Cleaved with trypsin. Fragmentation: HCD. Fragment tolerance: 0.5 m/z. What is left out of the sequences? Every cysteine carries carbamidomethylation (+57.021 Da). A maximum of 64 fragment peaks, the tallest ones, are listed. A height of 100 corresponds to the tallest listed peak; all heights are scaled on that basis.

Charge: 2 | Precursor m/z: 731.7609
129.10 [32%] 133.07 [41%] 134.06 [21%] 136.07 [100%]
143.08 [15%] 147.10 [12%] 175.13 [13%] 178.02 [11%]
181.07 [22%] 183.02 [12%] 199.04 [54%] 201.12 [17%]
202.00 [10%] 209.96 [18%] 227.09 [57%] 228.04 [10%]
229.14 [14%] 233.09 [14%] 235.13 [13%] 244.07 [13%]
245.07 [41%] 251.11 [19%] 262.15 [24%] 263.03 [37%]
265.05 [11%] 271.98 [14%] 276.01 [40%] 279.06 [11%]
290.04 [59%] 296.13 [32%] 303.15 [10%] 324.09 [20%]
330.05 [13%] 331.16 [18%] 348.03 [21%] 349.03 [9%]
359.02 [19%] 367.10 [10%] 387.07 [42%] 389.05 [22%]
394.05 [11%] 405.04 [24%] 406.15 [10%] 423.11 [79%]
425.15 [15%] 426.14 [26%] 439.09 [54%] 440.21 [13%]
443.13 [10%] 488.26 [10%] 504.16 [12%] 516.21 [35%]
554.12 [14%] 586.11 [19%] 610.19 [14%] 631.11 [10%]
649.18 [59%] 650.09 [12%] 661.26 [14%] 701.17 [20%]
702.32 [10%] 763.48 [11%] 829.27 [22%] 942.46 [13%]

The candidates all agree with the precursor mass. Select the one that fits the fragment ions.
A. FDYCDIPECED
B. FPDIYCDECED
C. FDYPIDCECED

A
The b and y ions that match come to 7 for A, 4 for B and 4 for C.

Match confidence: 99%
Fragment matches: 134.06: y1 | 136.07: Imm-Y | 235.13: a2 | 245.07: b2-18 | 263.03: y2 or b2 | 405.04: y3-18 | 423.11: y3 | 426.14: b3 | 586.11: b4 | 649.18: y5 | 650.09: y5+i | 701.17: b5 | 702.32: b5+i